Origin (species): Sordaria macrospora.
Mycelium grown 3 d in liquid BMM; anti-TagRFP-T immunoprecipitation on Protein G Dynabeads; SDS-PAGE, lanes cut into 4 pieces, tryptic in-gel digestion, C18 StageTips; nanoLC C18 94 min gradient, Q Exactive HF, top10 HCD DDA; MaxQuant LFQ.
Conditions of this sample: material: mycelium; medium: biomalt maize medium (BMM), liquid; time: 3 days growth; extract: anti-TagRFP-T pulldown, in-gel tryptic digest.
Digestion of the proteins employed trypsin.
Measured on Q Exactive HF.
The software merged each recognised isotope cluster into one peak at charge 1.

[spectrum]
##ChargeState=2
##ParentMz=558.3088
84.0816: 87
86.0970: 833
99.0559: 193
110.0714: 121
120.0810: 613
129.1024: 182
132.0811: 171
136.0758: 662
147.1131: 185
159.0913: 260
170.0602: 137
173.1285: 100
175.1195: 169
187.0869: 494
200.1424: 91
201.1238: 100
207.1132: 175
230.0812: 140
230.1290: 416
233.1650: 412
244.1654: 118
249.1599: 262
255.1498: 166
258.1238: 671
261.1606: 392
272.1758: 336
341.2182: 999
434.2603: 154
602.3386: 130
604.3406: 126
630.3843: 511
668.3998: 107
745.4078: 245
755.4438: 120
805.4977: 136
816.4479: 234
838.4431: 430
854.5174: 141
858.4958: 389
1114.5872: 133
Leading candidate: AWLDPVTVSK
Match confidence: good, 90%
Also possible: none found
Share of listed intensity explained: 35% | Precursor neutral mass: 1114.603 Da
What each peak is:
* 86.0970 = immonium L/I
* 258.1238 = b2
* 630.3843 = y6
* 230.1290 = a2
* 858.4958 = y8
* 159.0913 = immonium W
* 745.4078 = y7
* 147.1131 = y1
* 129.1024 = y1-H2O
* 434.2603 = y4
* 84.0816 = immonium K-NH3